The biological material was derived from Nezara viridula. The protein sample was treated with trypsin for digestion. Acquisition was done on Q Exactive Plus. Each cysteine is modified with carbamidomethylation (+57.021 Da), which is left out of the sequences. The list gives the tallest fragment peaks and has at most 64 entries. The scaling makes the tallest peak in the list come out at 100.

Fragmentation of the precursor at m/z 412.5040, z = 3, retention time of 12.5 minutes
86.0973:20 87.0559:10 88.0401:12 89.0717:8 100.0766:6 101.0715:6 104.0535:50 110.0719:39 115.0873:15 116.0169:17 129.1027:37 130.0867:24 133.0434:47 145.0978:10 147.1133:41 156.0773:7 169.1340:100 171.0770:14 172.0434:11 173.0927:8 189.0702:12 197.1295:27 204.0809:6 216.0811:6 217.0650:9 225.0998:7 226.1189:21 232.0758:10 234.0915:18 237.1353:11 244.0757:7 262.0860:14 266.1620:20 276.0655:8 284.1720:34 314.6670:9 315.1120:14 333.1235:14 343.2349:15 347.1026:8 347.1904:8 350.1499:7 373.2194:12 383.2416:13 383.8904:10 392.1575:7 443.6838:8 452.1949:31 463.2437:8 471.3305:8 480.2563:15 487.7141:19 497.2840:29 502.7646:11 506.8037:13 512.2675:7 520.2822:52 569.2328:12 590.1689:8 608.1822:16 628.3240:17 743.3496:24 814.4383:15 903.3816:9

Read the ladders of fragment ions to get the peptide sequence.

The precursor's neutral mass is 1234.490 Da, given m/z 412.5040 and charge 3+.

y series read C-terminus first; origin at water plus a proton (19.018):
y1 147.1133: +128.0955 = K
y2 284.1720: +137.0587 = H
y3 383.2416: +99.0696 = V
y4 497.2840: +114.0424 = N
y5 628.3240: +131.0400 = M
y6 743.3496: +115.0256 = D
y7 903.3816: +160.0320 = C(+57.02)
Remaining mass between the last y ion and MH+: 332.12 = a stretch of undetermined residues

b ions in order from the N-terminus, measured from a proton (1.007):
b2 262.0860: +261.0787 = tentatively C(+57.02) + T, or M(+15.99) + N, order unknown
b3 333.1235: +71.0375 = A
b5 608.1822: +275.0587 = tentatively C(+57.02) + D, order unknown

So far the sequence reads [gap 261.0787]ACDMNVHK, with masses in place of the unread parts.

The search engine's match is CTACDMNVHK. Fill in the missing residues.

Gap 261.0787 -> C[Carbamidomethyl]T (261.078)
Its calculated mass is 1234.489 Da, and the precursor gives 1234.490.

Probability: 0.99
Peaks accounted for:
- 147.11: y1+
- 284.17: y2+
- 383.24: y3+
- 497.28: y4+
- 628.32: y5+
- 314.67: y5++
- 743.35: y6+
- 903.38: y7+
- 452.19: y7++
- 487.71: y8++
- 262.09: b2+
- 333.12: b3+
- 608.18: b5+
- 129.10: y1-H2O+
- 130.09: y1-NH3+
- 266.16: y2-H2O+
- 480.26: y4-NH3+
- 443.68: y7-NH3++
- 244.08: b2-H2O+
- 315.11: b3-H2O+
- 590.17: b5-H2O+
- 133.04: a1+
- 234.09: a2+
- 145.10: internal TA-CO
- 173.09: internal TA
- 204.08: internal AC-CO
- 232.08: internal AC
- 237.14: internal VH
- 276.07: internal CD
- 347.10: internal ACD
- 87.06: imm. N
- 88.04: imm. D
- 104.05: imm. M
- 110.07: imm. H